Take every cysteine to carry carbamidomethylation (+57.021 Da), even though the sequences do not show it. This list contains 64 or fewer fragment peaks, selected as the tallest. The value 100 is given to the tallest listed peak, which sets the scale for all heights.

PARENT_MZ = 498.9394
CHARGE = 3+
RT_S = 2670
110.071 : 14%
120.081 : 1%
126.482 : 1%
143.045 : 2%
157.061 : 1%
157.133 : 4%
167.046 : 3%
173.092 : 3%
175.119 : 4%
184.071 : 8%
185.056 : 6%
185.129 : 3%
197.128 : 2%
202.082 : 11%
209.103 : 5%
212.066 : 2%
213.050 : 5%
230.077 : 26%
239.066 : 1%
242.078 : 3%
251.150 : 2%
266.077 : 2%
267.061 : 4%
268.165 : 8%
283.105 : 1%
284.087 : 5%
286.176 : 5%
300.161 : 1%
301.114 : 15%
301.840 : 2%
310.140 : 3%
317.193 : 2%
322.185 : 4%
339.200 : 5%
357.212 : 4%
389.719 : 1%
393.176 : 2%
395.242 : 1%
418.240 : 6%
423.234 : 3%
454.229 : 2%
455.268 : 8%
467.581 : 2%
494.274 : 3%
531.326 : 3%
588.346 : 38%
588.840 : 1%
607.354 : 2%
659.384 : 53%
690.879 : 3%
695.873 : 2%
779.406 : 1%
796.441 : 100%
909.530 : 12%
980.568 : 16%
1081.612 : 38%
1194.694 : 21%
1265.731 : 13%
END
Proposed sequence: NDALTAIHAGLTAAR
Estimated probability: 99%
Could also be: none
Formula: C63H107N21O21
Monoisotopic mass: 1493.7950 Da
Error: +0.9 ppm
Matched intensity: 88%
Bond coverage: 13 of 14
Observed mass: 1493.796 Da
Order taken from the database: none
Ions assigned: 796.441 = y8, 659.384 = y7, 588.346 = y6, 1081.612 = y11, 230.077 = b2, 1194.694 = y12, 980.568 = y10, 301.114 = b3, 110.071 = immonium H, 1265.731 = y13, 909.530 = y9, 202.082 = a2, 455.268 = y9^2, 268.165 = int. ALT-18, 418.240 = y4, 209.103 = int. HA, 286.176 = int. ALT, 213.050 = b2-17, 284.087 = b3-17, 157.133 = int. AL-28, 357.212 = int. ALTA, 175.119 = y1, 322.185 = int. AIH, 423.234 = int. TAIH, 531.326 = y5, 185.129 = int. AL, 690.879 = y14^2, 173.092 = int. TA, 251.150 = int. IH, 212.066 = b2-18, 317.193 = y3, 283.105 = b3-18, 389.719 = y8-18^2, 588.840 = y12-18^2

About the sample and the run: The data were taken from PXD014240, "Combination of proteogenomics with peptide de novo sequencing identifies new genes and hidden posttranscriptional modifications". The origin of the sample is Sordaria macrospora. Sample conditions: strain: R19027 (wild type); genotype: wild type; genome: PRJNA391581; material: mycelium; time: 7 days; medium: BMM liquid medium; method: trypsin digestion, pH 8. The protease used was trypsin.